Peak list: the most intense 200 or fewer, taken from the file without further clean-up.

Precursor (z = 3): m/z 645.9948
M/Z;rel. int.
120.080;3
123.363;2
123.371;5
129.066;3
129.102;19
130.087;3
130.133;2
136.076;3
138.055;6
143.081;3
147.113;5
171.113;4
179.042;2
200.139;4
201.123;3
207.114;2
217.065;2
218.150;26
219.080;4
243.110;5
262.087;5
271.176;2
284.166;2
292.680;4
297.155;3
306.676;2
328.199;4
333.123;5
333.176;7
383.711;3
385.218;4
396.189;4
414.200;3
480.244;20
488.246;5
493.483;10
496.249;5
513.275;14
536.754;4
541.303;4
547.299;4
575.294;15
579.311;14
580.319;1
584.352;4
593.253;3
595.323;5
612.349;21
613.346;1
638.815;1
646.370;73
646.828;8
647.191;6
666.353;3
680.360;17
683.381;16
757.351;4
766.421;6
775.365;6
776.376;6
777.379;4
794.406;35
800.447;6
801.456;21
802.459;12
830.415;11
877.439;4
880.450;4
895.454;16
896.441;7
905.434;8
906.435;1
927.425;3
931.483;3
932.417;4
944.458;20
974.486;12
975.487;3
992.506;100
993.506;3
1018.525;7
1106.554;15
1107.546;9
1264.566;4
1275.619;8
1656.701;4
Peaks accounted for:
992.506 → y9+
794.406 → y7+
218.150 → y2+
612.349 → b6+
480.244 → y4+
944.458 → b9+
129.102 → y1-H2O+
680.360 → y6+
683.381 → b7+
895.454 → y8+
1106.554 → y10+
579.311 → y5+
513.275 → b5+
974.486 → y9-H2O+
830.415 → b8+
333.176 → y3+
766.421 → b8-CH4SO+
243.110 → internal NQ
262.087 → internal M(+15.99)N
595.323 → b6-NH3+
147.113 → y1+
496.249 → b5-NH3+
488.246 → y9-NH3++
333.123 → internal AM(+15.99)N
200.139 → y2-H2O+
171.113 → internal VA
584.352 → a6+
877.439 → y8-H2O+
385.218 → b4+
219.080 → internal AM(+15.99)
666.353 → b7-NH3+
927.425 → b9-NH3+
993.506 → y9+ isotope
143.081 → b2+
130.087 → y1-NH3+
120.080 → imm(F)
201.123 → y2-NH3+
975.487 → y9-H2O+ isotope
414.200 → internal PTNT
306.676 → b6++
271.176 → b3+
613.346 → b6+ isotope
580.319 → y5+ isotope
Putative IDs:
  AAKNQVAM(+15.99)NPTNTVFDAK | 99%
Formula: C82H134N24O28S; Share of listed intensity explained: 61%; Protein: Heat shock cognate 71 kDa protein (HSPA8, P11142); Taxon: Homo sapiens; Observed mass: 1934.963 Da; Order not fixed by the main ion series: none

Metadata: The sample is from Homo sapiens. Experimental condition: strain: C1R.B*35:01; material: B-lymphoblastoid cells; genotype: transfected with HLA-B*35:01; treatment: uninfected; extract: HLA class I peptides immunopurified with W6/32 antibody; fraction: pool 6. Data were acquired on peptides that had not been treated with a protease. Tandem mass spectra were obtained on Q Exactive.